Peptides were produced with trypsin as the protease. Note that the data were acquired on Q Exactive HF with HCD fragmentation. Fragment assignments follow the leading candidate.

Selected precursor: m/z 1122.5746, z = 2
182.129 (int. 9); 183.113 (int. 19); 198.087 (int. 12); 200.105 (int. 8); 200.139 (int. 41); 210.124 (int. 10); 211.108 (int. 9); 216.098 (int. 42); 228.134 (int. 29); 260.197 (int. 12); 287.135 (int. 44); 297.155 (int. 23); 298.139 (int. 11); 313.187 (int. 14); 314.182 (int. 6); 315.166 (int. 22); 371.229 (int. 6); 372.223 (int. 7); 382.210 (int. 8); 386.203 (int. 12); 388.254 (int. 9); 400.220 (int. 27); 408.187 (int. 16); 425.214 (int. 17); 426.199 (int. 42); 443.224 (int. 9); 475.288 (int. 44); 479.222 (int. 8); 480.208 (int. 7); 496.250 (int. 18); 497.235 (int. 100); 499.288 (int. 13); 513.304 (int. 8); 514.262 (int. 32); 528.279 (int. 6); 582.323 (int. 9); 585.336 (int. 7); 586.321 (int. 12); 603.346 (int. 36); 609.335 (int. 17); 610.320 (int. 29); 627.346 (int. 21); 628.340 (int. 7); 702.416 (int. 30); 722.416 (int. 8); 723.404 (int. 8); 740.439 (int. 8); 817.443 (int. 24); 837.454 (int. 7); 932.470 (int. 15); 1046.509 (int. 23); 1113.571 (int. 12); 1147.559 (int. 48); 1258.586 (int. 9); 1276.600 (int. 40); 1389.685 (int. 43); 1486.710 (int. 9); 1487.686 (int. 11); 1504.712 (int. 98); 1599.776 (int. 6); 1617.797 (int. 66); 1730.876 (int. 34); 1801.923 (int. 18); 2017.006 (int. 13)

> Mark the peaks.
| m/z | ion |
|---|---|
| 198.09 | int SQ-H2O |
| 200.14 | a2 |
| 210.12 | b2-H2O |
| 211.11 | b2-NH3 |
| 216.10 | int SQ |
| 228.13 | b2 |
| 260.20 | y2 |
| 287.14 | int SQA |
| 297.16 | b3-H2O |
| 298.14 | b3-NH3 |
| 313.19 | int QAL |
| 315.17 | b3 |
| 371.23 | y3-NH3 |
| 386.20 | int VSQA |
| 388.25 | y3 |
| 400.22 | int SQAL |
| 425.21 | b4-H2O |
| 426.20 | b4-NH3 |
| 443.22 | b4 |
| 475.29 | y4 |
| 496.25 | b5-H2O |
| 497.24 | b5-NH3 |
| 514.26 | b5 |
| 585.34 | y5-H2O |
| 586.32 | y5-NH3 |
| 603.35 | y5 |
| 609.34 | b6-H2O |
| 610.32 | b6-NH3 |
| 627.35 | b6 |
| 702.42 | y6 |
| 722.42 | b7-H2O |
| 723.40 | b7-NH3 |
| 817.44 | y7 |
| 837.45 | b8-H2O |
| 932.47 | y8 |
| 1046.51 | y9 |
| 1113.57 | p-H2O²⁺ |
| 1147.56 | y10 |
| 1258.59 | y11-H2O |
| 1276.60 | y11 |
| 1389.69 | y12 |
| 1486.71 | y13-H2O |
| 1487.69 | y13-NH3 |
| 1504.71 | y13 |
| 1599.78 | y14-H2O |
| 1617.80 | y14 |
| 1730.88 | y15 |
| 1801.92 | y16 |
| 2017.01 | y18 |

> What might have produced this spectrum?
QVSQALIDLETNDDVQSQLK
How sure: almost certain

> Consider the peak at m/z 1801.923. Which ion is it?
m/z 1801.923 is identified as y16, representing the last 16 residues (ALIDLETNDDVQSQLK), charge 1+.

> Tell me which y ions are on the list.
y2, y3, y4, y5, y6, y7, y8, y9, y10, y11, y12, y13, y14, y15, y16 and y18.

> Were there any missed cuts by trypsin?
None present.

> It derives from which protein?
Small ribosomal subunit protein eS7 (rps-7, Q23312, Caenorhabditis elegans), residues 22 to 41.